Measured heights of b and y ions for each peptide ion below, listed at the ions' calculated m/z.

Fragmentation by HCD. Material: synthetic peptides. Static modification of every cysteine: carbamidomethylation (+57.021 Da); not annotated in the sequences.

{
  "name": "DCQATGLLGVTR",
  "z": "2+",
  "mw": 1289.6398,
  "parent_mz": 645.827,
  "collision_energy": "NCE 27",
  "mz": [175.119,276.065,276.167,375.235,404.123,408.751,432.257,475.161,508.298,545.341,576.208,588.314,633.230,658.425,715.446,746.314,816.494,859.398,887.531,916.419,1015.589],
  "int": [8,66,30,7,50,1,66,42,10,44,13,7,4,16,86,9,100,5,79,2,40],
  "label": ["y1","b2","y2","y3","b3","y8++","y4","b4","y10++","y5","b5","y11++","b6","y6","y7","b7","y8","b8","y9","b9","y10"]
}

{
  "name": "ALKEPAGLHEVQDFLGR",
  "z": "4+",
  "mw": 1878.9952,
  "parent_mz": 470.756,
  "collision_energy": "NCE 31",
  "mz": [173.116,175.119,185.128,232.140,246.650,270.163,304.164,305.682,313.223,334.192,345.224,349.526,368.193,442.266,459.264,480.253,492.293,523.785,539.319,550.778,573.319,607.320,635.831,637.349,667.377,671.349,694.862,719.875,735.378,768.396,784.397,834.447,917.520,963.489,1046.563,1100.548],
  "int": [3,17,8,65,3,4,1,2,9,1,100,1,1,31,7,1,27,27,3,3,21,24,2,7,1,1,25,2,3,2,1,3,1,2,1,1],
  "label": ["y3++","y1","b2","y2","y4++","b5++","y5++","b6++","b3","b7++","y3","b10+++","y6++","b4","b9++","y13+++","y4","b10++","b5","y9++","b11++","y5","y11++","b12++","b7","y12++","b13++","y13++","y6","b14++","y14++","y7","b9","y8","b10","y9"]
}

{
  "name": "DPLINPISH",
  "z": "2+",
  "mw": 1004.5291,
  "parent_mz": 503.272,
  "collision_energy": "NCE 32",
  "mz": [156.077,213.087,227.126,243.109,284.148,326.171,340.690,356.193,397.232,439.255,445.758,453.246,553.298,567.289,650.351,680.373,763.435,793.457,890.509],
  "int": [43,55,1,80,1,100,1,7,1,13,16,80,6,57,1,34,1,16,1],
  "label": ["y1","b2","y4++","y2","y5++","b3","y6++","y3","y7++","b4","y8++","y4","b5","y5","b6","y6","b7","y7","y8"]
}

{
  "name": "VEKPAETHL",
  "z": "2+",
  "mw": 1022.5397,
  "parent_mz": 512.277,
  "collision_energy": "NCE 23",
  "mz": [229.118,269.161,357.213,370.208,398.222,446.730,462.743,499.251,570.288,654.346,667.341,755.393,795.436,892.452,924.479],
  "int": [16,5,7,7,47,17,11,1,2,5,100,3,21,1,3],
  "label": ["b2","y2","b3","y3","y7++","b8++","y8++","y4","y5","b6","y6","b7","y7","b8","y8"]
}

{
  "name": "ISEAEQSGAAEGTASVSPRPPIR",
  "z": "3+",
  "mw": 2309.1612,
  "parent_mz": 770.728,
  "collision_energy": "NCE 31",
  "mz": [175.119,201.123,330.166,401.203,411.751,482.309,530.246,619.354,658.304,683.875,719.394,754.913,783.423,826.939,890.969,955.490,991.008,1055.530,1099.046],
  "int": [8,10,7,6,3,5,8,23,4,18,36,17,66,100,71,53,27,12,17],
  "label": ["y1","b2","b3","b4","y7++","y4","b5","y12++","b6","y13++","y14++","y15++","y16++","y17++","y18++","y19++","y20++","y21++","y22++"]
}